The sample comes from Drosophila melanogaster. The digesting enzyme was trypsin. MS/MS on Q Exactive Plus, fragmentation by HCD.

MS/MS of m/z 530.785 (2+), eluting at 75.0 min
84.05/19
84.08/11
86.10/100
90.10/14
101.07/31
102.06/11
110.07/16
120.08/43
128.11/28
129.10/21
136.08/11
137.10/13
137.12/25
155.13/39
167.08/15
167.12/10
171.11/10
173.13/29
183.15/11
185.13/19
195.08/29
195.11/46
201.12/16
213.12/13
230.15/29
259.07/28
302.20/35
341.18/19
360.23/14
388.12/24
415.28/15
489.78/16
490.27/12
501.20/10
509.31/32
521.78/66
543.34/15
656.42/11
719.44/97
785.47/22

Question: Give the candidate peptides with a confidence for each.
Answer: QM[+15.9949]ELQIFK[+8.0142]
Confidence in the match: 0.99
Alternatives: none found

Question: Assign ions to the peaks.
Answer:
mz,ion
86.10,L/I immonium
521.78,parent-18(2+)
120.08,F immonium
155.13,y1
302.20,y2
101.07,a1
259.07,b2-17
137.12,y1-18
388.12,b3-17
785.47,y6
84.05,E-18 immonium
415.28,y3
543.34,y4
656.42,y5
102.06,E immonium
501.20,b4-17